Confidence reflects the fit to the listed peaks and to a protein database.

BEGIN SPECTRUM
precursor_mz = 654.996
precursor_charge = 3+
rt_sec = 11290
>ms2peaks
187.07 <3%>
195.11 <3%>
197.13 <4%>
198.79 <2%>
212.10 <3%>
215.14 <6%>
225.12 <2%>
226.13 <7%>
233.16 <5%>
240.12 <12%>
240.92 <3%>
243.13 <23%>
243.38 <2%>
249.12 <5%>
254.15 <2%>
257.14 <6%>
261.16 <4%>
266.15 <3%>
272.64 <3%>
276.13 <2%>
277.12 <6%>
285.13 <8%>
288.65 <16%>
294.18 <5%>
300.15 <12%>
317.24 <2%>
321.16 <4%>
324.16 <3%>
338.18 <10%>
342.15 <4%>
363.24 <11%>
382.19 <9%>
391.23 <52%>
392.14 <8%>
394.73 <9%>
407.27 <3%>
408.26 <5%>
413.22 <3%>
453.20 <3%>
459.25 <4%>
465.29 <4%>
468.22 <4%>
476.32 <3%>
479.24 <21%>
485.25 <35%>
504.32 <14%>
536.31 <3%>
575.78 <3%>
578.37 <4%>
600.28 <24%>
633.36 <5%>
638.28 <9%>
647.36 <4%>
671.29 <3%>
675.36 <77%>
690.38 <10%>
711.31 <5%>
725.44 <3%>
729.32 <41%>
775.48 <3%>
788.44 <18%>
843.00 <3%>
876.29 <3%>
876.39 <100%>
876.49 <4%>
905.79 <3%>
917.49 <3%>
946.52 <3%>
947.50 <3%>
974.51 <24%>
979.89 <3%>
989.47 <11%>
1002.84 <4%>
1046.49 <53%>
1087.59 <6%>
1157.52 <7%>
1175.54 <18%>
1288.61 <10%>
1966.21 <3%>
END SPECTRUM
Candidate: HFPPPVLEGIFEDFYR (very high)
Molecular formula: C96H131N21O24
Cleavages seen: 13 of 15
Protein: Serine acetyltransferase (cysE, Q8KCI5)
Residues: 54-69
Species: Chlorobaculum tepidum
Measured neutral mass: 1961.966 Da
Order taken from the database: H1-F2, Y15-R16
Fragment ions:
y2+ +YR	338.18
y3+ +F	485.25
y4+ +D	600.28
y5+ +E	729.32
y6+ +F	876.39
y7+ +I	989.47
y8+ +G	1046.49
y9+ +E	1175.54
y10+ +L	1288.61
b2+ +HF	285.13
b3+ +P	382.19
b4+ +P	479.24
b4++	240.12
b5++ +P	288.65
b6+ +V	675.36
b7+ +L	788.44
b7++	394.73
b8+ +E	917.49
b8++	459.25
b9+ +G	974.51
b10+ +I	1087.59
y2-NH3+	321.16
y3-NH3+	468.22
y5-H2O+	711.31
y9-H2O+	1157.52
a2+	257.14
a6+	647.36
a9+	946.52
int. EG	187.07
int. PP	195.11
int. PV	197.13
int. LE-CO	215.14
int. LE-H2O	225.12
int. IF-CO	233.16
int. LE	243.13
int. FE-CO	249.12
int. IF	261.16
int. FE	277.12
int. PPV	294.18
int. LEG	300.15
int. PPPV	391.23
int. FED	392.14
int. PPVL	407.27
int. PPPVL	504.32
int. PPVLE	536.31
int. PPPVLE	633.36

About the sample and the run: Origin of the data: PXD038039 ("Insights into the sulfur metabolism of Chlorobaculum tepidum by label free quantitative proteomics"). Source species: Chlorobaculum tepidum TLS. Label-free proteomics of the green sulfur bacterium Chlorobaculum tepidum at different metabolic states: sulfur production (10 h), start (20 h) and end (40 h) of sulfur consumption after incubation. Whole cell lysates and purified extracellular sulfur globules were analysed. Conditions of this sample: material: whole cell lysate; time: 40 hours post incubation. Digestion was done with trypsin. Note that fragmentation was by HCD.